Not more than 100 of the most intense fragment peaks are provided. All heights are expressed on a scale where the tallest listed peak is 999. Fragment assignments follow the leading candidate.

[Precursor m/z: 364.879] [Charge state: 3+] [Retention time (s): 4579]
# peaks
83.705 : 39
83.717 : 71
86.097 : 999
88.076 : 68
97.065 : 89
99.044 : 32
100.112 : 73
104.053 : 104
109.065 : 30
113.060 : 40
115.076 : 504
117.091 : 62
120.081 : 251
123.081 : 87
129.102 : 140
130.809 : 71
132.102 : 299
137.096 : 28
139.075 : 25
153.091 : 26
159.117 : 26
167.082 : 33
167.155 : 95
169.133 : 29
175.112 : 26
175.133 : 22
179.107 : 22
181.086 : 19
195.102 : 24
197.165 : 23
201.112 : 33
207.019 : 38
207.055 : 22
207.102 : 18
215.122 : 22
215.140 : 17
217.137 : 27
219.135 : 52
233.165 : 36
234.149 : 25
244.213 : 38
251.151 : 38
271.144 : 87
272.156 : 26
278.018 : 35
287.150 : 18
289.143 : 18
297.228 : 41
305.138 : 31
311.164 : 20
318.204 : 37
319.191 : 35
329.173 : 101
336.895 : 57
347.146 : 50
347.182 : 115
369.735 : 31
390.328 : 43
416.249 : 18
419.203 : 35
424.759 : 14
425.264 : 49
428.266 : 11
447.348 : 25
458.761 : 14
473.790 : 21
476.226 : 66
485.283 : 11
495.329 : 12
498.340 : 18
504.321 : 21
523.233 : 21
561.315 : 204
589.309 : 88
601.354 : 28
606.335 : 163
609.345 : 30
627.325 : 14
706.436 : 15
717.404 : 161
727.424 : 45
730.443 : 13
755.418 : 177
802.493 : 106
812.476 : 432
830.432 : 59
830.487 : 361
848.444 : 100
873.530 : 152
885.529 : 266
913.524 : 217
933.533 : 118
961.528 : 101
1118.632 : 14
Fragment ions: y1 132.102 | y4 504.321 | b3 419.203 | b4 476.226 | b5 589.309 | b6 717.404 | b7 830.487 | b8 961.528 | b2-NH3 287.150 | b7-H2O 812.476 | a5 561.315 | a7 802.493 | a8 933.533 | immonium L/I 86.097 | immonium M 104.053 | immonium F 120.081
Top candidate: FRDGLKLML (0.99)
Explained intensity: 44%; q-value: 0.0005; Measured neutral mass: 1091.615 Da; Order not fixed by the main ion series: F1-D3

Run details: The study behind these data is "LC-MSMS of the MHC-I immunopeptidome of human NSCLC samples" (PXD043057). The biological source of the sample is Homo sapiens. Sample details: material: lung tumor tissue; clinical group: non-small cell lung carcinoma; extract: MHC class I immunoprecipitation (W6/32), eluted peptides. Keep in mind that nobody digested this sample with a protease before measuring it. Instrument of acquisition: orbitrap.